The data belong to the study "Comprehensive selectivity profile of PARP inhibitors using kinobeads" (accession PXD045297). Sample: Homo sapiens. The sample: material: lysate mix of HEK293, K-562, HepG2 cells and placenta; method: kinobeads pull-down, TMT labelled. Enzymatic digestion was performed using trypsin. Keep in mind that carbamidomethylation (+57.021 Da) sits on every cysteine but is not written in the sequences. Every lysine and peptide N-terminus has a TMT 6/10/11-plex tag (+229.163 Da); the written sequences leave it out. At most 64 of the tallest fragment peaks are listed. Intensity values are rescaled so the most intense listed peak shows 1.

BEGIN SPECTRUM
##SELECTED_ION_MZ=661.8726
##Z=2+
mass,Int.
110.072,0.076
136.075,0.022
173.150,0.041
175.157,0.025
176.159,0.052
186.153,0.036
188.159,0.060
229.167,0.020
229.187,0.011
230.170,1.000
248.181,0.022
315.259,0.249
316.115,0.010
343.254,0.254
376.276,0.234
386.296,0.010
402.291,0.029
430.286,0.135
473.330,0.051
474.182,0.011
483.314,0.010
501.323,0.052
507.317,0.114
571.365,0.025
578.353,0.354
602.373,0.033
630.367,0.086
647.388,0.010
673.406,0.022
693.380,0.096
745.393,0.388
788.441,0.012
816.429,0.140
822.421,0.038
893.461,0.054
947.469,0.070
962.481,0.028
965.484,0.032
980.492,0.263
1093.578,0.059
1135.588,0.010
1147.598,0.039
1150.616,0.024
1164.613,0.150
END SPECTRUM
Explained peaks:
| m/z | ion |
|---|---|
| 230.17 | intact tag |
| 315.26 | a1 |
| 316.12 | internal AED |
| 343.25 | b1 |
| 376.28 | y1 |
| 402.29 | a2 |
| 430.29 | b2 |
| 473.33 | a3 |
| 483.31 | b3-H2O |
| 501.32 | b3 |
| 507.32 | y2 |
| 578.35 | y3 |
| 602.37 | a4 |
| 630.37 | b4 |
| 693.38 | y4 |
| 745.39 | b5 |
| 816.43 | b6 |
| 822.42 | y5 |
| 893.46 | y6 |
| 947.47 | b7 |
| 962.48 | y7-H2O |
| 980.49 | y7 |
First choice: ISAEDAMK (99%)
Theoretical neutral mass: 1321.7317 Da | Bonds covered: 7 of 7 | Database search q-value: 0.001 | Source protein: Cyclin-dependent kinase 16 (CDK16, Q00536) | Neutral mass: 1321.731 Da